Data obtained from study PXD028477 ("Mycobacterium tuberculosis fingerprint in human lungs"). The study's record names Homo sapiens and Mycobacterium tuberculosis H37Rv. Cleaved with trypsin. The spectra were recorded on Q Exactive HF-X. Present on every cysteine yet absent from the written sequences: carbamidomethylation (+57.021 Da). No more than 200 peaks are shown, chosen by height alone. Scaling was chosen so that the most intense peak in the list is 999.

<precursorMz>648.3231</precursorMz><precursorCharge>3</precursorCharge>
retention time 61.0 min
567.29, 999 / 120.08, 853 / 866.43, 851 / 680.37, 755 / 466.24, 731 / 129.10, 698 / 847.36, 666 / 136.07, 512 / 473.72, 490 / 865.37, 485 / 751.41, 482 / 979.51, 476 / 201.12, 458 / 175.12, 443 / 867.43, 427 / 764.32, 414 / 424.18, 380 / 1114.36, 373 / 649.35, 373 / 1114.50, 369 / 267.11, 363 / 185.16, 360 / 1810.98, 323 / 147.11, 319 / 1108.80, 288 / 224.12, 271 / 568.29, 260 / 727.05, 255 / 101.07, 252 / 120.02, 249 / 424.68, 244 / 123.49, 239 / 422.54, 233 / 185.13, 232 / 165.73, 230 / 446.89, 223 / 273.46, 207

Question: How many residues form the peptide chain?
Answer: It has 18 residues.

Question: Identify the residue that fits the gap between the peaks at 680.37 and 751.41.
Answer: With a residue mass of 71.04, alanine (A) matches the gap of 71.04.

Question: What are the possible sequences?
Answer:
* EHPDDAVTVLDALTYAGR: very strong

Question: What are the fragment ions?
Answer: Y immonium = 136.07, y1 = 175.12, internal AL = 185.13, internal VT = 201.12, b2 = 267.11, b8-H2O++ = 424.18, b8-H2O++ 13C = 424.68, y4 = 466.24, b9-H2O++ = 473.72, y5 = 567.29, y5 13C = 568.29, y6 = 680.37, y7 = 751.41, b7 = 764.32, b8-H2O = 847.36, b8 = 865.37, y8 = 866.43, y8 13C = 867.43, y9 = 979.51

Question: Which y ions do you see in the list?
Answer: y1, y4, y5, y6, y7, y8 and y9.

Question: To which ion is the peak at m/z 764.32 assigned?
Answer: For m/z 764.32, the assignment is b7: the first 7 residues (EHPDDAV), charge 1+.